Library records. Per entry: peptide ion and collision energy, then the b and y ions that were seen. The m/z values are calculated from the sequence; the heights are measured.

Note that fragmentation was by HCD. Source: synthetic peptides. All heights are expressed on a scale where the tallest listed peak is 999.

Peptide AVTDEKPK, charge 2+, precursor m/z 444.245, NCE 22
147.113 999 y1
171.113 161 b2
244.166 259 y2
359.193 469 y6++
371.193 612 b7++
372.261 100 y3
501.303 265 y4
616.330 660 y5
741.378 355 b7

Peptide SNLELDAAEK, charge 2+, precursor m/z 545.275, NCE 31
147.113 216 y1
202.082 12 b2
315.166 14 b3
533.257 999 y5
557.293 688 b5
672.320 10 b6
943.437 45 b9

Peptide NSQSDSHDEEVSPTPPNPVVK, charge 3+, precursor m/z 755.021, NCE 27
147.113 96 y1
202.082 44 b2
330.141 38 b3
375.729 513 y7++
442.302 43 y4
474.779 348 y9++
518.295 165 y10++
565.205 224 b10++
614.739 75 b11++
653.398 110 y6
658.255 160 b12++
750.451 878 y7
754.386 999 y14++
851.499 155 y8
948.551 524 y9
1035.583 181 y10
1129.403 200 b10
1228.471 232 b11
1315.503 238 b12

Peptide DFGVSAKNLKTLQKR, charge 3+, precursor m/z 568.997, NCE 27
175.119 76 y1
263.103 160 b2
303.214 10 y2
320.124 258 b3
323.206 38 y5++
387.253 12 y6++
419.193 46 b4
431.272 19 y3
500.817 26 y8++
506.225 9 b5
544.357 44 y4
564.864 67 y9++
581.317 13 b11++
600.383 81 y10++
643.899 723 y11++
645.404 146 y5
693.433 137 y12++
705.357 7 b7
721.944 999 y13++
765.936 26 b14++
773.499 31 y6
819.400 10 b8
886.583 14 y7
932.484 22 b9
1000.626 22 y8
1060.579 6 b10

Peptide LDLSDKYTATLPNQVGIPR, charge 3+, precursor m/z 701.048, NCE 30
175.119 93 y1
229.118 96 b2
272.172 201 y2
440.754 604 y8++
442.277 281 y4
497.296 78 y9++
541.346 138 y5
669.404 159 y6
672.356 74 b6
780.899 58 b14++
783.447 190 y7
835.420 96 b7
880.500 999 y8
994.526 59 y18++
1007.504 65 b9
1108.552 172 b10
1221.636 126 b11

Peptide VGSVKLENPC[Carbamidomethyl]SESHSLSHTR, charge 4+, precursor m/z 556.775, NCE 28
157.097 122 b2
175.119 24 y1
244.129 31 b3
357.213 16 b7++
414.235 44 b8++
419.220 22 y7++
462.736 52 y8++
466.546 783 y12+++
500.258 58 y4
504.560 31 y13+++
527.257 43 y9++
570.773 298 y10++
585.269 24 y15+++
613.342 26 y5
627.967 124 y16+++
650.789 135 y11++
660.990 88 y17+++
690.001 257 y18+++
699.315 587 y12++
709.008 999 y19+++
713.419 75 b7
756.336 64 y13++
820.858 40 y14++
827.462 203 b8
877.400 54 y15++

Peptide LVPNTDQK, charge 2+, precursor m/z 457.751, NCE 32
147.113 453 y1
213.160 249 b2
275.171 218 y2
351.674 911 y6++
390.198 66 y3
491.246 125 y4
605.289 239 y5
702.342 999 y6
768.389 61 b7

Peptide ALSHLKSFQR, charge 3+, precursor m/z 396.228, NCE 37
175.119 348 y1
185.128 101 b2
225.627 9 y3++
272.160 6 b3
303.178 151 y2
333.190 24 y5++
389.732 20 y6++
409.219 22 b4
450.246 187 y3
458.262 222 y7++
501.778 126 y8++
522.303 8 b5
537.278 711 y4
558.320 12 y9++
665.373 999 y5
778.457 901 y6
915.516 31 y7
1002.548 11 y8

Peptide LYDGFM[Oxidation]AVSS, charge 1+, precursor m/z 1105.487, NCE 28
193.082 42 y2
277.155 84 b2
292.150 35 y3
363.187 38 y4
392.182 169 b3
449.203 99 b4
510.223 488 y5
596.271 311 b5
657.291 68 y6
714.313 23 y7
743.307 492 b6
814.344 999 b7
829.340 51 y8
913.412 650 b8
992.403 25 y9
1000.444 153 b9

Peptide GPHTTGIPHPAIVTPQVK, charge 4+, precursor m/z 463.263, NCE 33
147.113 78 y1
155.081 27 b2
236.150 207 y4++
246.181 125 y2
286.674 44 y5++
292.140 94 b3
356.186 25 b11+++
374.240 72 y3
381.201 16 b8++
393.188 40 b4
449.730 254 b9++
460.586 11 b14+++
471.293 999 y4
476.795 12 y9++
494.236 26 b5
498.257 83 b10++
533.775 682 b11++
551.257 108 b6
572.340 314 y5
590.317 695 b12++
593.851 30 y11++
639.851 186 b13++
664.341 96 b7
671.409 63 y6
729.427 10 y14++
761.394 23 b8
784.493 19 y7
898.453 111 b9
952.583 109 y9

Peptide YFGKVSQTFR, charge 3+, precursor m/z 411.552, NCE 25
161.597 1 y2++
175.119 40 y1
212.121 7 y3++
276.150 2 y4++
311.139 55 b2
319.666 3 y5++
322.187 53 y2
341.682 3 b6++
368.160 3 b3
369.201 3 y6++
405.711 2 b7++
423.235 143 y3
433.248 137 y7++
461.759 920 y8++
535.293 999 y9++
551.294 74 y4
595.324 5 b5
638.326 418 y5
682.356 4 b6
737.394 370 y6
810.414 2 b7
865.489 11 y7
922.510 12 y8

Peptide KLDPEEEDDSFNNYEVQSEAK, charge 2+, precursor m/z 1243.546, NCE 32
147.113 214 y1
218.150 380 y2
357.213 999 b3
434.225 546 y4
562.283 552 y5
583.309 141 b5
661.352 423 y6
712.351 270 b6
790.394 309 y7
841.394 168 b7
953.457 237 y8
956.421 190 b8
1065.443 281 y18++
1067.500 151 y9
1071.448 345 b9
1158.480 138 b10
1181.543 248 y10
1305.548 126 b11
1415.644 128 y12
1419.591 117 b12

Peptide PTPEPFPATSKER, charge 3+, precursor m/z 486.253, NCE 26
175.119 34 y1
199.108 571 b2
260.148 10 y4++
304.162 11 y2
310.672 23 y5++
394.717 407 y7++
425.203 86 b4
432.257 15 y3
468.251 41 y8++
516.777 999 y9++
519.289 66 y4
522.256 77 b5
581.299 75 y10++
620.336 126 y5
629.825 909 y11++
669.324 93 b6
680.349 127 y12++
691.373 87 y6
788.426 471 y7
837.414 8 b8
935.495 27 y8
1032.547 271 y9
1161.590 10 y10

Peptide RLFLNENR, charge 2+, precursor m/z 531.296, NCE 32
175.119 493 y1
270.192 64 b2
289.162 999 y2
322.698 6 b5++
387.219 19 b6++
396.704 5 y6++
417.261 143 b3
418.204 25 y3
453.246 10 y7++
530.345 185 b4
532.247 73 y4
644.388 178 b5
645.331 87 y5
773.430 487 b6
792.400 235 y6
887.473 168 b7
905.484 310 y7